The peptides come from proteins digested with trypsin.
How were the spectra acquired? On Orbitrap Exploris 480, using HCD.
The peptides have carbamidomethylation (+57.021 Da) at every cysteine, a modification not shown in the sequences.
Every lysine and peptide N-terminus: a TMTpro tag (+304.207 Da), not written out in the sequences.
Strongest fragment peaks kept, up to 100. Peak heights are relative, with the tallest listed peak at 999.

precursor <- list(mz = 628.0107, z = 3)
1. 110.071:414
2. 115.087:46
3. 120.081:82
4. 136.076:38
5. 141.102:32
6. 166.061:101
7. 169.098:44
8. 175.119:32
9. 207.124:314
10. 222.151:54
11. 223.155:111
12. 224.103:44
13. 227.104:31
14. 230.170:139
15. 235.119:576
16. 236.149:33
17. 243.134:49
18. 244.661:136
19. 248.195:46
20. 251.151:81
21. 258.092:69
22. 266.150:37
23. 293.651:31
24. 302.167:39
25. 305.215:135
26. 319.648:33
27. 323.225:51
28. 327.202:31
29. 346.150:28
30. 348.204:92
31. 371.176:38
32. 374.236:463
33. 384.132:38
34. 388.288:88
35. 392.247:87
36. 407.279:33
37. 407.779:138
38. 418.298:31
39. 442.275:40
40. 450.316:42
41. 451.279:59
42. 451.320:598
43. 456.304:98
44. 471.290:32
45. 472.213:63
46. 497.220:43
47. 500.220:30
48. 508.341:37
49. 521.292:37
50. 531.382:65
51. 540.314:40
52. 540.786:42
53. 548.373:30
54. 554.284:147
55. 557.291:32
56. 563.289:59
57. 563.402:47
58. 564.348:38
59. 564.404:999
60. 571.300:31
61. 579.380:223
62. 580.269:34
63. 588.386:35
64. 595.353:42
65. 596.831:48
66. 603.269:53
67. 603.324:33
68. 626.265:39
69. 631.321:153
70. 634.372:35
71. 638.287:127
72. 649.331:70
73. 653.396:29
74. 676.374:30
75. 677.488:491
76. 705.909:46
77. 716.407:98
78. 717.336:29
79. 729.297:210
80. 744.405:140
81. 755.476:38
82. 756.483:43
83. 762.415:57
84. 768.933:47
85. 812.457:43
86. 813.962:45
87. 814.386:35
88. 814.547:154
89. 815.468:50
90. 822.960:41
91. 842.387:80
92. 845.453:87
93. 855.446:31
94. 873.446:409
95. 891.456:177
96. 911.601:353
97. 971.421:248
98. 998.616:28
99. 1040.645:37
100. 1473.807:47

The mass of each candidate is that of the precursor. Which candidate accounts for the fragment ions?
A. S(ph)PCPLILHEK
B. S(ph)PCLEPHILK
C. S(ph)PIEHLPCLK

S(ph)PCLEPHILK (B).

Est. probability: 99%
Assignments: 110.071 -> immonium H, 207.124 -> internal PH-CO, 223.155 -> internal HI-CO, 227.104 -> internal EP, 235.119 -> internal PH, 243.134 -> internal LE, 251.151 -> internal HI, 258.092 -> internal PC, 305.215 -> tag ion, 348.204 -> internal PHI, 371.176 -> internal PCL, 407.779 -> y4(2+), 451.320 -> y1, 456.304 -> y5(2+), 471.290 -> b2-H3PO4, 472.213 -> b1, 500.220 -> internal PCLE, 554.284 -> b7-H3PO4(2+), 564.404 -> y2, 595.353 -> p-H3PO4(3+), 603.269 -> b7(2+), 631.321 -> b3-H3PO4, 677.488 -> y3, 705.909 -> y9(2+), 729.297 -> b3, 744.405 -> b4-H3PO4, 814.386 -> a4, 814.547 -> y4, 842.387 -> b4, 873.446 -> b5-H3PO4, 911.601 -> y5, 971.421 -> b5, 1040.645 -> y6